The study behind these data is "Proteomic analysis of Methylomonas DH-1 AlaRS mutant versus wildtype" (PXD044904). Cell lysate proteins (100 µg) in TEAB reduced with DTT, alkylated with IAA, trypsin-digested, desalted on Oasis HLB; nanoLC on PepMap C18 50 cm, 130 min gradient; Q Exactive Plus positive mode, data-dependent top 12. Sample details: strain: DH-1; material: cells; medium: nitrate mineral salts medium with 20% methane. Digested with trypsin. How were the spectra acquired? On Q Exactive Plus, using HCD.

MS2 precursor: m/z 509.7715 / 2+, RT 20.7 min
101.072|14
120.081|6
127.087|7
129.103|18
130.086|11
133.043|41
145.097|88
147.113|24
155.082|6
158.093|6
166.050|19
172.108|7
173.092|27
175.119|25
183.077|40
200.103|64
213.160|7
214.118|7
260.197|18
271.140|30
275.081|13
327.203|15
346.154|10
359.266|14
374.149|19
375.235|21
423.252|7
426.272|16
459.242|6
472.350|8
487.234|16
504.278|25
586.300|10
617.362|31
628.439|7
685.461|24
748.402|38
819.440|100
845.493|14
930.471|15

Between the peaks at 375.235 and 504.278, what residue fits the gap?
Delta = 129.043; match: glutamate (E) (residue mass 129.043).

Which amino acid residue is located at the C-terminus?
Arginine, i.e. R.

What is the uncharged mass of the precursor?
Take the m/z, subtract 1.00728, multiply what remains by 2, and you get 1017.528 Da.

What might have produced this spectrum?
AQAMIESLR
ID confidence: confident, 99%

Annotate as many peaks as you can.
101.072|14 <Q immonium>
120.081|6 <?>
127.087|7 <?>
129.103|18 <?>
130.086|11 <?>
133.043|41 <?>
145.097|88 <?>
147.113|24 <?>
155.082|6 <?>
158.093|6 <y1-NH3+>
166.050|19 <?>
172.108|7 <a2+>
173.092|27 <?>
175.119|25 <y1+>
183.077|40 <b2-NH3+>
200.103|64 <b2+>
213.160|7 <?>
214.118|7 <?>
260.197|18 <?>
271.140|30 <b3+>
275.081|13 <?>
327.203|15 <?>
346.154|10 <?>
359.266|14 <?>
374.149|19 <?>
375.235|21 <y3+>
423.252|7 <?>
426.272|16 <?>
459.242|6 <?>
472.350|8 <?>
487.234|16 <?>
504.278|25 <y4+>
586.300|10 <?>
617.362|31 <y5+>
628.439|7 <?>
685.461|24 <?>
748.402|38 <y6+>
819.440|100 <y7+>
845.493|14 <?>
930.471|15 <y8-NH3+>
Looks chimeric with: TAC(+57.02)GGVIVIK, charge 2, m/z 509.29; its peaks: y1+ 147.11, b2+ 173.09, y2+ 260.20, y3+ 359.27, y4+ 472.35, y6+ 628.44, y7+ 685.46, y8+ 845.49